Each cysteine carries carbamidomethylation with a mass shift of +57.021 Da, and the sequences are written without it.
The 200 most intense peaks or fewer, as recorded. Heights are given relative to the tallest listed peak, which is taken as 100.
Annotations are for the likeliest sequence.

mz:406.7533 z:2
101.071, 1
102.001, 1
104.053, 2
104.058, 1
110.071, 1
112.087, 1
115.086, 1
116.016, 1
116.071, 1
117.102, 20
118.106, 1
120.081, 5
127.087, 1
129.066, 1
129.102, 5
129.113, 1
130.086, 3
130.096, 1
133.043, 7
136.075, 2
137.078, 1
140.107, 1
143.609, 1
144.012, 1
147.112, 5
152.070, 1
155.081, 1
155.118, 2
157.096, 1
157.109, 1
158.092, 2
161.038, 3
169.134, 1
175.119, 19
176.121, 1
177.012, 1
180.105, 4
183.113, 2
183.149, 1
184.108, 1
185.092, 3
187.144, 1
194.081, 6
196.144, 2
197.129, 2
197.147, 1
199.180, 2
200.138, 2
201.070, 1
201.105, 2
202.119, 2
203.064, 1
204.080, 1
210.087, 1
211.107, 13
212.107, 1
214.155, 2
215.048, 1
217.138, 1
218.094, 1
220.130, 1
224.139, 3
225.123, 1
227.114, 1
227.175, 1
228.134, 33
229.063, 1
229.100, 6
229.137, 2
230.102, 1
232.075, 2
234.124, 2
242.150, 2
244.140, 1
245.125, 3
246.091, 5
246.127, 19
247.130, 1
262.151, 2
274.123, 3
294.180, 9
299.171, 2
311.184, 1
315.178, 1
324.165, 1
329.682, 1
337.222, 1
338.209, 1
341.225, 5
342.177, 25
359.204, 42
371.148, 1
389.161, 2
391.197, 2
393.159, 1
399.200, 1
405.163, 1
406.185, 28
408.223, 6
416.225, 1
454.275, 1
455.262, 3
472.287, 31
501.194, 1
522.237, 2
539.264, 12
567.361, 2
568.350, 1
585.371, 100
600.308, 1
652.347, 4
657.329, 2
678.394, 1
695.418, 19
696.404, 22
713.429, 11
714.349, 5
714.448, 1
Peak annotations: y5+ = 585.371, y3+ = 359.204, b2+ = 228.134, y4+ = 472.287, y3-NH3+ = 342.177, y6-NH3+ = 696.404, y6-H2O+ = 695.418, y1+ = 175.119, b2-NH3+ = 211.107, y6+ = 713.429, y4-NH3+ = 455.262, y2-NH3+ = 245.125, internal-PS = 185.092, internal-QL-CO = 214.155, a2+ = 200.138, y2+ = 262.151, b2+ M+1 = 229.137, internal-LL-CO = 199.180, internal-QL = 242.150, y1-NH3+ = 158.092, y5-H2O+ = 567.361, y5-NH3+ = 568.350, imm(R-NH3) = 112.087, y4-H2O+ = 454.275, y1+ M+1 = 176.121, imm(Q) = 101.071, internal-PS-CO = 157.096, internal-LL = 227.175, y1-H2O+ = 157.109, imm(R) = 129.113, y2-H2O+ = 244.140
Peptide: VQLLPSR (almost certain, 99%)
Elemental formula: C36H65N11O10
Monoisotopic mass: 811.4916 Da
Precursor error: +0.6 ppm
Bond coverage: 6 of 6

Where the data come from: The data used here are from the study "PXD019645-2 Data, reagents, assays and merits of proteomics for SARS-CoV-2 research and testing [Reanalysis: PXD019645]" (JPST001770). Proteins were proteolysed with trypsin. Instrument used: Orbitrap Fusion Lumos.